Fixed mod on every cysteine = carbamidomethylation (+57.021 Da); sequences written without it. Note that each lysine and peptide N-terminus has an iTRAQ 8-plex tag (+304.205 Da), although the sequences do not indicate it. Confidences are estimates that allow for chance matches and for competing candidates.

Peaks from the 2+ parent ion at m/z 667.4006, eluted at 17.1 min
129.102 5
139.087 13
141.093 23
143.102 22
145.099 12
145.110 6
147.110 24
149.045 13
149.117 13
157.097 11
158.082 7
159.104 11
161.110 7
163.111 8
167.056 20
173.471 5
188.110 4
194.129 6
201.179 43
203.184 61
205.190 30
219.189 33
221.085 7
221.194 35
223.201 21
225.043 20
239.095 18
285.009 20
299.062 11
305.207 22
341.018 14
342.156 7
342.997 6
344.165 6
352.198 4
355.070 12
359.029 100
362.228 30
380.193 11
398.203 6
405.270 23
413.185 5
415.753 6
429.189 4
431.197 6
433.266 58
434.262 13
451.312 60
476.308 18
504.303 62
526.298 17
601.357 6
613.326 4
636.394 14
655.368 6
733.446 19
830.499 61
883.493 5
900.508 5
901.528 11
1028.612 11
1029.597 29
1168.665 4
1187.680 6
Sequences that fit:
1. GAAPPGQK [very high]
Chemical formula: C45[13C]14H100N16[15N]2O16
Matched intensity: 33%
Bond coverage: 6 of 7
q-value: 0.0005
Explained peaks:
362.228	b1
380.193	PPGQ internal
405.270	a2
415.753	y5++
433.266	b2
451.312	y1
476.308	a3
504.303	b3
601.357	b4
636.394	y3
733.446	y4
830.499	y5
883.493	b7
901.528	y6

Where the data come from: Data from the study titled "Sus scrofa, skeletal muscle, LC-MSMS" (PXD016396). Sample origin: Sus scrofa domesticus. Sample conditions: run type: fraction series; strain: Duroc x Landrace x Large White crossbred; material: longissimus dorsi skeletal muscle; multiplexed diets: control (1.31% lysine), lysine deficiency (0.83% lysine), lysine rescue, pooled reference; fraction: 10. Digestion protease: trypsin. MS2 spectra: HCD, acquired on Orbitrap Fusion.